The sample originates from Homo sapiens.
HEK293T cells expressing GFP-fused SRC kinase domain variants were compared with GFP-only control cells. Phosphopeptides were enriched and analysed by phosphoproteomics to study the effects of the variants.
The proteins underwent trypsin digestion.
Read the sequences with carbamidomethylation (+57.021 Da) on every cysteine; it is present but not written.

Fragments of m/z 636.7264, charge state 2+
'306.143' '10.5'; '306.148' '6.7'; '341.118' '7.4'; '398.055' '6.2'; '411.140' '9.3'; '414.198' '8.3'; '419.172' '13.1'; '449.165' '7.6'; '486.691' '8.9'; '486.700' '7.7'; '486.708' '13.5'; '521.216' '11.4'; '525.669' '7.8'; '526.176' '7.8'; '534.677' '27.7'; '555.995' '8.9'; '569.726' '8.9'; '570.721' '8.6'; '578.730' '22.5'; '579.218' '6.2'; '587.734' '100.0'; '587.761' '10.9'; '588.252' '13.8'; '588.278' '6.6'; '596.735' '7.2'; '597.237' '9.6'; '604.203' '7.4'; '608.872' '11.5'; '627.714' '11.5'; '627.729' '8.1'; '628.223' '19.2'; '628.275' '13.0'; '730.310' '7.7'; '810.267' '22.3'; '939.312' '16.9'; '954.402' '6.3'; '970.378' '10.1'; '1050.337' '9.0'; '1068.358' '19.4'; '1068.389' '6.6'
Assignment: GFEEEHKDS(+79.97)D
Reliability: confident
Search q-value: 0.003; Source protein: Splicing factor 3B subunit 2 (SF3B2, Q13435); Precursor neutral mass: 1271.438 Da; Specificity: one end was not made by the enzyme
Peak labels:
a3: 306.143
y5^2+: 341.118
y3-H2O: 398.055
b8^2+: 486.708
b9-H3PO4^2+: 521.216
y8-H2O^2+: 525.669
y8-NH3^2+: 526.176
y8^2+: 534.677
precursor-H3PO4^2+: 587.734
precursor-H2O^2+: 627.714
precursor-NH3^2+: 628.223
y6: 810.267
y7: 939.312
b8-H2O: 954.402
y8-H3PO4: 970.378
y8-H2O: 1050.337
y8: 1068.358